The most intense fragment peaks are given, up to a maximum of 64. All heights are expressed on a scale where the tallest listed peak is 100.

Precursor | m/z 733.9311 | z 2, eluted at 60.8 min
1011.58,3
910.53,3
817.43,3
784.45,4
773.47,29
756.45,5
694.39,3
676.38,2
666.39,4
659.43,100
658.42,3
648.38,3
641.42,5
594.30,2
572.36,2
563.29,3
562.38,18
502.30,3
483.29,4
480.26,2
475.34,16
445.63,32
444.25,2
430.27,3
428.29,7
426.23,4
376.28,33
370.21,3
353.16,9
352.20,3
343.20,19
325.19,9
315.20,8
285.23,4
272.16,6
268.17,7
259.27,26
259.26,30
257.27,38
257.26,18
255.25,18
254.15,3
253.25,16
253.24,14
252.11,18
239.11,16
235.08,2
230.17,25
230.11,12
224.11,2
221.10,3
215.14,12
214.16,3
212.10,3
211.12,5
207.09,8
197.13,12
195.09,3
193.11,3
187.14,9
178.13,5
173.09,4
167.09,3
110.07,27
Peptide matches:
1) LTAGITHNPSVK(+229.16) (very high, 99%)
Mods: a TMT 6/10/11-plex tag on K12 | Elemental formula: C62[13C]4H112N17[15N]O19 | Theoretical neutral mass: 1465.8456 Da | Precursor error: +1.4 ppm | Matched intensity: 62% | Bonds covered: 9 of 11 | Protein: Vitellinogen open beta-sheet domain-containing protein (MGAL_10B011716, A0A8B6HL13) | Protein's organism: Mytilus galloprovincialis | Observed mass: 1465.848 Da | Order taken from the database: L1-T2, A3-G4
Ion assignments:
659.43 y4
376.28 y1
773.47 y5
110.07 H immonium
230.17 cleaved tag
343.20 b4
252.11 internal HN
562.38 y3
475.34 y2
239.11 internal TH
230.11 internal TAG
215.14 b2
197.13 b2-H2O
353.16 internal THN
187.14 a2
325.19 b4-H2O
315.20 a4
268.17 b3-H2O
272.16 internal GIT
211.12 internal TH-CO
756.45 y5-NH3
641.42 y4-H2O
173.09 internal TA
666.39 a7
1011.58 y7
212.10 internal NP
694.39 b7
221.10 internal TH-H2O
254.15 internal GIT-H2O
352.20 internal ITH
910.53 y6
444.25 b9-H2O²⁺
224.11 internal HN-CO
676.38 b7-H2O

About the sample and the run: The origin of the sample is Mytilus galloprovincialis. Sample details: material: oocytes; multiplexed conditions: seawater control, DMSO 1.5 M, ethylene glycol 1.5 M, each cryoprotectant with flash freezing or monitored slow freezing; fraction: 4. The proteins underwent trypsin digestion. The measurements were made on LTQ Orbitrap Elite.